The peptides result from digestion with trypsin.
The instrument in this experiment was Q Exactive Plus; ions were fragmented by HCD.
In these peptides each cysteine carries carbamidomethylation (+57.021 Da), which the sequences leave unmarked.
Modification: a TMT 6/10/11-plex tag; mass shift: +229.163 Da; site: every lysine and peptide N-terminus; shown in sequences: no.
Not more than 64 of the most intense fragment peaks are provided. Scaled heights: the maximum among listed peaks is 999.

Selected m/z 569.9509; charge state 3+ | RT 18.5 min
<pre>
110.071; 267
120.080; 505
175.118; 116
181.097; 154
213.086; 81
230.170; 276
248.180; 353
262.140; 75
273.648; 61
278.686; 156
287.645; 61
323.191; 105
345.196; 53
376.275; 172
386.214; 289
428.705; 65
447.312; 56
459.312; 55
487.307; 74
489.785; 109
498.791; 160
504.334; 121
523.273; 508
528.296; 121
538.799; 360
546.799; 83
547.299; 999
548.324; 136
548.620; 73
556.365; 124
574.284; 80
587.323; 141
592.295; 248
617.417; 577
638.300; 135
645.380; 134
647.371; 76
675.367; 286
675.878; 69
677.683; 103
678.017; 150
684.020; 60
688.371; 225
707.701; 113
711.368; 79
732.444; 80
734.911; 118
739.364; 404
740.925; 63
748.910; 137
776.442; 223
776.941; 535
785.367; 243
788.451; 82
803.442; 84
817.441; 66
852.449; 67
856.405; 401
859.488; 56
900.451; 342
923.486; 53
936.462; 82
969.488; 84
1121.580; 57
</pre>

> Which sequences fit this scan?
GM[Oxidation]GTFIAFDHPNR
Assignment confidence: 99%

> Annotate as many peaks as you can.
[(110.071, "H immonium"), (120.080, "F immonium"), (175.118, "y1"), (230.170, "tag ion"), (262.140, "y4^2"), (386.214, "y3"), (428.705, "y7^2"), (523.273, "y4"), (528.296, "b4-64"), (548.620, "precursor-64^3"), (574.284, "b4-18"), (592.295, "b4"), (638.300, "y5"), (675.367, "b5-64"), (711.368, "a5"), (739.364, "b5"), (785.367, "y6"), (788.451, "b6-64"), (852.449, "b6"), (856.405, "y7"), (859.488, "b7-64"), (923.486, "b7"), (969.488, "y8"), (1121.580, "b9-64")]

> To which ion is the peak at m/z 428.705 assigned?
You are looking at y7^2 at m/z 428.705, which corresponds to the last 7 residues (AFDHPNR), charge 2+.